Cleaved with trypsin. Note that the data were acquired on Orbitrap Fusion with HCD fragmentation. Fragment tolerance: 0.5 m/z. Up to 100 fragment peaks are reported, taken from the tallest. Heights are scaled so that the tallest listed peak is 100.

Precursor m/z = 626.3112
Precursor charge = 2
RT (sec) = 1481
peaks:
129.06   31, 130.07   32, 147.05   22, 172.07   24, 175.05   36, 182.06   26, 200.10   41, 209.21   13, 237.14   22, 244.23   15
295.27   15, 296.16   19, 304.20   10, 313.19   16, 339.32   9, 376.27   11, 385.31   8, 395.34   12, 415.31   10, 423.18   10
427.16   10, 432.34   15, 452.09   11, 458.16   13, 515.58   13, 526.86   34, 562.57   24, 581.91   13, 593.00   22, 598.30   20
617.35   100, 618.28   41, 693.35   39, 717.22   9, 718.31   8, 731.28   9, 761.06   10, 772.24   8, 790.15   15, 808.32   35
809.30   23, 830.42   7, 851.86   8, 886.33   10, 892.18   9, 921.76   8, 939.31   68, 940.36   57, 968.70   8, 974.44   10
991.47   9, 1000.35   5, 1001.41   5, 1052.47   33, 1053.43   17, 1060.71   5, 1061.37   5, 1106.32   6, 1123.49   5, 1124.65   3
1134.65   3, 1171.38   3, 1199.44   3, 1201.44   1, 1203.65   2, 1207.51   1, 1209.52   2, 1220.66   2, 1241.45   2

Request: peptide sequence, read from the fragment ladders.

From precursor m/z 626.3112 and charge 2+, the neutral mass comes to 1250.608 Da.

With water plus a proton (19.018) as the starting point, the y ladder from the C-terminus reads:
y1 175.05: +156.03 = R
y2 304.20: +129.15 = E
y3 432.34: +128.14 = K/Q
y5 693.35: +261.01 = a gap, perhaps F + N, or M(+15.99) + N
y6 808.32: +114.97 = D
y7 939.31: +130.99 = M
y8 1052.47: +113.16 = L/I
y9 1123.49: +71.02 = A
From the final y ion to the whole peptide (MH+): 128.13 = K/Q

b ladder from the N-terminus, baseline proton = 1.007:
b2 200.10: +199.09 = a gap, perhaps A + K/Q
b3 313.19: +113.09 = L/I

Sequence with mass gaps: (K/Q)ALMD[261.01 Da](K/Q)ER. Any L could be I.

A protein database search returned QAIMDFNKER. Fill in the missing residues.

The gap of 261.01 is FN, calculated 261.111.
Calculated mass 1250.608 Da; observed 1250.608 Da.

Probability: 99%
Peak labels: 172.07 -> a(2), 175.05 -> y(1), 182.06 -> b(2)-H2O, 200.10 -> b(2), 295.27 -> b(3)-H2O, 296.16 -> b(3)-NH3, 304.20 -> y(2), 313.19 -> b(3), 427.16 -> b(4)-NH3, 432.34 -> y(3), 526.86 -> y(8)^2, 617.35 -> p-H2O^2, 693.35 -> y(5), 808.32 -> y(6), 809.30 -> y(6) M+1, 939.31 -> y(7), 1052.47 -> y(8), 1053.43 -> y(8) M+1, 1123.49 -> y(9), 1124.65 -> y(9) M+1